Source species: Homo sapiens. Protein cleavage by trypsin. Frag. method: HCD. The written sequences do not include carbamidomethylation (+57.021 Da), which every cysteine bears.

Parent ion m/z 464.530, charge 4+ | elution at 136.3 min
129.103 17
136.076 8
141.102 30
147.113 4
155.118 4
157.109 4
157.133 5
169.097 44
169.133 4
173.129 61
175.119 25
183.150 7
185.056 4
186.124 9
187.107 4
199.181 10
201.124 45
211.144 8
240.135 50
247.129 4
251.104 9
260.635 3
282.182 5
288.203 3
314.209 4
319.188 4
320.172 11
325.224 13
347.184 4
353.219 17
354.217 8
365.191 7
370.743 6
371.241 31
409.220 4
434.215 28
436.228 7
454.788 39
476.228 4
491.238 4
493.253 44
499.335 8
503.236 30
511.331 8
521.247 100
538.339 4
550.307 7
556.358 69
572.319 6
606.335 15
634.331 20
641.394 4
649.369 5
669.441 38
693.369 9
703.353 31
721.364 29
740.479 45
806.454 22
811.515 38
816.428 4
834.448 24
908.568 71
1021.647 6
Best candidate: RYNSLSILPAALGKPVR
Match confidence: near certain, 99%
Mods: none | Molecular formula: C84H143N25O22 | Matched intensity: 89% | Protein: Prostamide/prostaglandin F synthase (PRXL2B, Q8TBF2) | Observed mass: 1854.091 Da | Order not shown by the fragments: R1-Y2, P15-V16
Ions assigned: 175.12 (y1) | 371.24 (y3) | 186.12 (y3++) | 499.34 (y4) | 556.36 (y5) | 669.44 (y6) | 740.48 (y7) | 370.74 (y7++) | 811.52 (y8) | 908.57 (y9) | 454.79 (y9++) | 1021.65 (y10) | 511.33 (y10++) | 320.17 (b2) | 434.22 (b3) | 521.25 (b4) | 634.33 (b5) | 721.36 (b6) | 834.45 (b7) | 157.11 (y1-H2O) | 354.22 (y3-NH3) | 503.24 (b4-H2O) | 703.35 (b6-H2O) | 493.25 (a4) | 606.34 (a5) | 693.37 (a6) | 806.45 (a7) | 141.10 (internal PA-CO) | 169.10 (internal PA) | 173.13 (internal SL-CO) | 183.15 (internal LP-CO) | 201.12 (internal SL) | 211.14 (internal LP) | 240.14 (internal PAA) | 282.18 (internal LPA) | 314.21 (internal LSI) | 325.22 (internal KPV) | 353.22 (internal LPAA) | 538.34 (internal PAALGK) | 136.08 (Imm-Y)